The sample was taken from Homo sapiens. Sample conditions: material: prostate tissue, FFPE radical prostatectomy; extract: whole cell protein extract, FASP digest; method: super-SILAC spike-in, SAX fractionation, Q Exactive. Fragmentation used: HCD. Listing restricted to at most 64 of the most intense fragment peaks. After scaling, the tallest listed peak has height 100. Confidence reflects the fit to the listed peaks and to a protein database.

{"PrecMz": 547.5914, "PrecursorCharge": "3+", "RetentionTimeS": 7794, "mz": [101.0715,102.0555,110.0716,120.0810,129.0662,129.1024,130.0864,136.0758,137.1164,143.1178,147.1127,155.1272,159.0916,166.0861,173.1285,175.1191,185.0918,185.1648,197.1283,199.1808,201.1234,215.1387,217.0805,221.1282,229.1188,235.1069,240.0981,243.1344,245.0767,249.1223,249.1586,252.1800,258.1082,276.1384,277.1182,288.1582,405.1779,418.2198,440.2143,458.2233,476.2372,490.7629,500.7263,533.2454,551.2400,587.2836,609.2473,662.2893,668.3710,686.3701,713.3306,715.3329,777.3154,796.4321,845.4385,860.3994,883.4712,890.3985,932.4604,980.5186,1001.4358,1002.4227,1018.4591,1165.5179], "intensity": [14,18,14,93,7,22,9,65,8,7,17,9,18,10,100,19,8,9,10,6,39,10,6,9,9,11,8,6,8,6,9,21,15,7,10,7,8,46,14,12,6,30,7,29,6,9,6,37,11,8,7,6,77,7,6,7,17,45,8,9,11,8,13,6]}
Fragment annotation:
| m/z | ion |
|---|---|
| 175.1191 | y1 |
| 418.2198 | y3 |
| 533.2454 | y4 |
| 662.2893 | y5 |
| 777.3154 | y6 |
| 890.3985 | y7 |
| 1018.4591 | y8 |
| 1165.5179 | y9 |
| 201.1234 | b2 |
| 288.1582 | b3 |
| 476.2372 | b5 |
| 1001.4358 | y8-NH3 |
| 500.7263 | y8-H2O++ |
| 458.2233 | b5-H2O |
| 173.1285 | a2 |
| 217.0805 | int(DE-CO) |
| 221.1282 | int(TF-CO) |
| 229.1188 | int(ID) |
| 245.0767 | int(DE) |
| 249.1223 | int(TF) |
| 101.0715 | Q immonium |
| 102.0555 | E immonium |
| 120.0810 | F immonium |
| 159.0916 | W immonium |
Possible peptides:
1) SISSTFQIDEDGWR: firm
Molecular formula: C71H105N19O26
Precursor error: +2.8 ppm
Share of listed intensity explained: 58%
Bond coverage: 10 of 13
Taxon: Homo sapiens
Neutral mass: 1639.752 Da
Order not shown by the fragments: S1-I2, S4-T5, G12-W13